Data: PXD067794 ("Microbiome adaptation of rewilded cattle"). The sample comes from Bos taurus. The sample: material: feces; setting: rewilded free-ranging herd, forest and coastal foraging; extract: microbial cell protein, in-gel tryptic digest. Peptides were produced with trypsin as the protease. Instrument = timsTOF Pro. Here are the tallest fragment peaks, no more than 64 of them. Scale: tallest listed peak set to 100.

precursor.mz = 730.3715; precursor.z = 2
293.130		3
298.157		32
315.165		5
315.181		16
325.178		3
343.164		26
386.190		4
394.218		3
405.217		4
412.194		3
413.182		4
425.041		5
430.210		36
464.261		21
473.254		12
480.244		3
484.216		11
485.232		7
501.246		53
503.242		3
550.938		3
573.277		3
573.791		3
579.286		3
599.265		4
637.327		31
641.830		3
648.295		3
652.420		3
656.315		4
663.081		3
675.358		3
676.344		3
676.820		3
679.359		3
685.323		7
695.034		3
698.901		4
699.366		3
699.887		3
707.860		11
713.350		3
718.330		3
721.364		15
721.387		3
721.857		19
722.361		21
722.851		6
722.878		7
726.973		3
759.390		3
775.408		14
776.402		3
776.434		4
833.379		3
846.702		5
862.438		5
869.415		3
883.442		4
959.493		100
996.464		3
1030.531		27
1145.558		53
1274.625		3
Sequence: WKDAPSPVDAAFR (prob. 99%)
Calculated monoisotopic mass: 1458.7256 Da
Bonds covered: 8 of 12
Protein match: Hemopexin (HPX, Q3SZV7)
Peak labels:
y_9 959.493
y_11 1145.558
b_4 501.246
b_3 430.210
b_2-NH3 298.157
y_12++ 637.327
y_10 1030.531
b_6++ 343.164
y_4 464.261
prec-NH3++ iso1 722.361
prec-NH3++ 721.857
b_2 315.181
prec-H2O++ 721.364
y_7 775.408
b_4-NH3 484.216
b_6 685.323
y_8 862.438
internal KDA 315.165
b_3-NH3 413.182
b_3-H2O 412.194
y_11++ 573.277
b_9 996.464
y_5 579.286
y_9++ 480.244